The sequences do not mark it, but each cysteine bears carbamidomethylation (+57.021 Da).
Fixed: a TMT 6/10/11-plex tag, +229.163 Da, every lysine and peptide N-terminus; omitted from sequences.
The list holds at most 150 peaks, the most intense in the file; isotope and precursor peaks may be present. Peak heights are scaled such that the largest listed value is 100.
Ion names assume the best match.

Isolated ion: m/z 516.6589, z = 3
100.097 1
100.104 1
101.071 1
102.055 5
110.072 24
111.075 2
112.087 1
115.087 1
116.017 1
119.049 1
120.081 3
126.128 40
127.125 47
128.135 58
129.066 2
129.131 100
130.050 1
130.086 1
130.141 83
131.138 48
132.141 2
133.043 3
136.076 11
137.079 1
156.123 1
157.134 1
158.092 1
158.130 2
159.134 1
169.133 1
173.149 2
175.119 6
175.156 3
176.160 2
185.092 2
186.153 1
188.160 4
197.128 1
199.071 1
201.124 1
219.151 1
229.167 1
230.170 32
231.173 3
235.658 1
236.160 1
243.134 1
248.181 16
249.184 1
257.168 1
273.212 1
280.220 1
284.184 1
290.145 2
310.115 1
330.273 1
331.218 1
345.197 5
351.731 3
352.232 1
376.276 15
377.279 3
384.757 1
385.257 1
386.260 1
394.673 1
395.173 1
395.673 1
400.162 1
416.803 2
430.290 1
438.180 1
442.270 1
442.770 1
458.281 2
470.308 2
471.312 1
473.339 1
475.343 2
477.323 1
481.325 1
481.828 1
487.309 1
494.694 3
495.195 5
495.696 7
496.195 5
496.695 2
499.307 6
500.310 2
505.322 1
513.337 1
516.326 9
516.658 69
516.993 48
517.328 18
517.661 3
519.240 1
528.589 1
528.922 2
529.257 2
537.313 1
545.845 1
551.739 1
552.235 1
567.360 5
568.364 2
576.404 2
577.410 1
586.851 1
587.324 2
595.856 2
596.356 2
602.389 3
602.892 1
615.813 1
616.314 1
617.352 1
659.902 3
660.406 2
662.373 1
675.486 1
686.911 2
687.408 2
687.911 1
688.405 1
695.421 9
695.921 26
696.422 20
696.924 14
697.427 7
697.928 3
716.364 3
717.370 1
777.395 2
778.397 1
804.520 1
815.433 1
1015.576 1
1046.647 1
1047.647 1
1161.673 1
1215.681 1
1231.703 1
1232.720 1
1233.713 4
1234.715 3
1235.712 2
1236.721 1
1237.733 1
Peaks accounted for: 102.055 -> imm E | 126.128 -> reporter ion | 127.125 -> reporter ion | 128.135 -> reporter ion | 129.131 -> reporter ion | 130.141 -> reporter ion | 131.138 -> reporter ion | 132.141 -> reporter ion iso1 | 230.170 -> whole tag | 231.173 -> whole tag iso1 | 345.197 -> b(1) | 376.276 -> y(1) | 377.279 -> y(1) iso1 | 430.290 -> a(2) | 458.281 -> b(2) | 475.343 -> y(2) | 481.325 -> y(4)^2+ | 481.828 -> y(4)^2+ iso1 | 516.658 -> prec^3+ | 516.993 -> prec^3+ iso1 | 517.328 -> prec^3+ iso2 | 517.661 -> prec^3+ iso3 | 537.313 -> b(5)^2+ | 545.845 -> y(5)^2+ | 586.851 -> b(6)^2+ | 587.324 -> b(3) | 602.389 -> y(6)^2+ | 602.892 -> y(6)^2+ iso1
Leading candidate: DLEKEVK
Conf.: 0.40
Alternative assignments: DELEKVK (0.30); VEEEKVK (0.15)

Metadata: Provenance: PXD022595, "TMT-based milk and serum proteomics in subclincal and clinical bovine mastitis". The sample originates from Bos taurus. Conditions of this sample: material: serum. Protein cleavage by trypsin. Mass spectrometer: Q Exactive.